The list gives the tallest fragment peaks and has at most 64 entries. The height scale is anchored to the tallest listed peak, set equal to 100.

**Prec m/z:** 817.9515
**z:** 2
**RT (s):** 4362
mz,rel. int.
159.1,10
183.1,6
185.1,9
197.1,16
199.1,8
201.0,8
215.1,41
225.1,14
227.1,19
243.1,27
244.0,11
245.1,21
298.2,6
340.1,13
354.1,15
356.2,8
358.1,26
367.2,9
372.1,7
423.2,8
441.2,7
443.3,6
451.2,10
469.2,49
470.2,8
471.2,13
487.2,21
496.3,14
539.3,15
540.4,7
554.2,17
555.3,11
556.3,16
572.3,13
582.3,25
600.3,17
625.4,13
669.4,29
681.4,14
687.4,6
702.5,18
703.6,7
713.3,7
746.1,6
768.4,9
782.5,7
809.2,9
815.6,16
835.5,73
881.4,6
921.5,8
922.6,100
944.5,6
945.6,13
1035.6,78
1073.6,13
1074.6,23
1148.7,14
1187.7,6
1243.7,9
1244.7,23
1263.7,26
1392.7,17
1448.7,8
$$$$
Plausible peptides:
  ELEDLLSPLEELVK(+8.01) (prob. 99%)
Formula: C67[13C]6H123N13[15N]2O26
Calculated mass: 1633.8906 Da
Error: -1.3 ppm
Intensity explained: 55%
Bond coverage: 9 of 13
Organism: Homo sapiens
Ion assignments: [(215.1, "a2"), (225.1, "b2-18"), (243.1, "b2"), (354.1, "b3-18"), (367.2, "y3"), (372.1, "b3"), (469.2, "b4-18"), (470.2, "b4-18 isotope"), (487.2, "b4"), (496.3, "y4"), (572.3, "a5"), (582.3, "b5-18"), (600.3, "b5"), (625.4, "y5"), (713.3, "b6"), (782.5, "b7-18"), (809.2, "precursor-18^2+"), (835.5, "y7"), (922.6, "y8"), (1035.6, "y9"), (1148.7, "y10"), (1263.7, "y11"), (1392.7, "y12")]

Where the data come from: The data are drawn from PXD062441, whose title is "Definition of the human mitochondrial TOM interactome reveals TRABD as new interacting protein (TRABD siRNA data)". Organism of origin: Homo sapiens. Enzyme used for proteolysis: trypsin. Fragmentation was carried out by HCD, with Orbitrap Ascend as the instrument. Fragment m/z values are accurate only to about 0.5.